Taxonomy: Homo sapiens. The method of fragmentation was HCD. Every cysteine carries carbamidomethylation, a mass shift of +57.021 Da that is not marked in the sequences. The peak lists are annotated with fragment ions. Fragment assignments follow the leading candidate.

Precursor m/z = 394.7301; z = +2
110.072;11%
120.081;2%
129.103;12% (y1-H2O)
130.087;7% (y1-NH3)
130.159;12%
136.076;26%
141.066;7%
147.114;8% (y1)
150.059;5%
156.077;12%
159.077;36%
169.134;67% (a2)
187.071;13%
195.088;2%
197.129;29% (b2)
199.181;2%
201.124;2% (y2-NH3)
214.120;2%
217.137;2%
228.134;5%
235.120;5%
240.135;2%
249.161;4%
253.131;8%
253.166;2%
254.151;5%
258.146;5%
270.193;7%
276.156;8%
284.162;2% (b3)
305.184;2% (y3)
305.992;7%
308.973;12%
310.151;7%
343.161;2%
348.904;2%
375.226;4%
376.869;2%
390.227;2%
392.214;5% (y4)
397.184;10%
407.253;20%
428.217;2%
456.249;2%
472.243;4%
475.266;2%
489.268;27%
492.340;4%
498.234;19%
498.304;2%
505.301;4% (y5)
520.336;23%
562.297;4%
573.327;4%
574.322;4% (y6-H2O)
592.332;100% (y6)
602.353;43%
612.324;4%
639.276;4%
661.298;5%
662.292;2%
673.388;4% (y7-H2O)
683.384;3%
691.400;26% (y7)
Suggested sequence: PVSLSSAK (prob. 99%)
Calculated monoisotopic mass: 787.4440 Da | Error: +2.1 ppm | Backbone bonds with an ion: 6 of 7 | Organism: Homo sapiens | Measured neutral mass: 787.446 Da
Probable second peptide in the scan: LRHLYTSGPH, 3+, precursor 394.21. Ions: 156.077 (y1), 253.131 (y2), 270.193 (b2), 310.151 (y3), 397.184 (y4), 407.253 (b3), 498.234 (y5), 520.336 (b4), 661.298 (y6)